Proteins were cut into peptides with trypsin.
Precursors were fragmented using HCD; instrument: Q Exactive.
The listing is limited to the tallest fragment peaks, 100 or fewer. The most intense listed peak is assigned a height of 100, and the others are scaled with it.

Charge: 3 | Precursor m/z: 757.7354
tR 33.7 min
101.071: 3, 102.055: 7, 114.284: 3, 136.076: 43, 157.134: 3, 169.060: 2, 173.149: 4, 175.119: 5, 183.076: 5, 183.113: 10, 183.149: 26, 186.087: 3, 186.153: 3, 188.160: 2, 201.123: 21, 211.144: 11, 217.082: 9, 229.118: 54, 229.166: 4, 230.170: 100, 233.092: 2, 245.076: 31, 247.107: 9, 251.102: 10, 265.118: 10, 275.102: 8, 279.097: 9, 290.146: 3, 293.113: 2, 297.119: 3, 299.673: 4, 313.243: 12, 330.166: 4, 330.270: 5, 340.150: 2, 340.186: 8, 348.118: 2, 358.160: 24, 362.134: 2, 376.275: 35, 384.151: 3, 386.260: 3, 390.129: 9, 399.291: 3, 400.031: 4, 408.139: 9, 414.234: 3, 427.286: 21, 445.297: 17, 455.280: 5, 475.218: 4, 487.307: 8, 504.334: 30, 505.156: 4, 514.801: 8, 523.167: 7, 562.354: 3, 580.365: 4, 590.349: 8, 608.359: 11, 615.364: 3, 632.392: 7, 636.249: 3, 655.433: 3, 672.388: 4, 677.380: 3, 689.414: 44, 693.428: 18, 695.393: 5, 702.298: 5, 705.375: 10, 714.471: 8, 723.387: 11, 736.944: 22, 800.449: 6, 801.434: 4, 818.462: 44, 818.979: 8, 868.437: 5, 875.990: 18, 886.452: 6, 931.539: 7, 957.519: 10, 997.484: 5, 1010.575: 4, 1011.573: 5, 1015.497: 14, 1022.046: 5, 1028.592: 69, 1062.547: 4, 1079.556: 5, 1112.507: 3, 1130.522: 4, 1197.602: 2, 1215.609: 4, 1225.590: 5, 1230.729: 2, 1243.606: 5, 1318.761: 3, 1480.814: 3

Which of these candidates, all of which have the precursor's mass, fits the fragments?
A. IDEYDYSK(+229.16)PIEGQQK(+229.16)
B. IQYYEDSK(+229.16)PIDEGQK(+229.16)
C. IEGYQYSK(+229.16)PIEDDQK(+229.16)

It is A, IDEYDYSK(+229.16)PIEGQQK(+229.16). The b and y ions that match come to 18 for A, 3 for B and 3 for C.

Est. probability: 0.99
Peak identities:
230.170 → intact tag
1028.592 → y7
229.118 → b2
689.414 → y4
818.462 → y5
136.076 → imm Y
376.275 → y1
245.076 → internal DE
504.334 → y2
183.149 → internal PI-CO
358.160 → b3
736.944 → y9++
201.123 → a2
427.286 → internal SK(+229.16)-H2O
693.428 → y8++
875.990 → y11++
445.297 → internal SK(+229.16)
723.387 → internal DYSK(+229.16)
608.359 → internal YSK(+229.16)
211.144 → internal PI
251.102 → internal YS
265.118 → internal EY-CO
957.519 → y12++
408.139 → internal DEY
390.129 → internal DEY-H2O
279.097 → internal YD
217.082 → internal DE-CO
590.349 → internal YSK(+229.16)-H2O
514.801 → y7++
275.102 → internal EY-H2O
340.186 → internal PIE
487.307 → y2-NH3
632.392 → y3
102.055 → imm E
523.167 → internal DEYD
931.539 → y6
800.449 → y5-H2O
1011.573 → y7-NH3
1243.606 → b8
1225.590 → b8-H2O
1022.046 → y13++
1079.556 → y14++
672.388 → y4-NH3
801.434 → y5-NH3
1215.609 → a8
330.166 → a3
1010.575 → y7-H2O
186.087 → internal GQ
636.249 → b5
101.071 → imm Q
655.433 → internal SK(+229.16)PI
615.364 → y3-NH3
293.113 → internal EY
233.092 → internal YS-H2O
340.150 → b3-H2O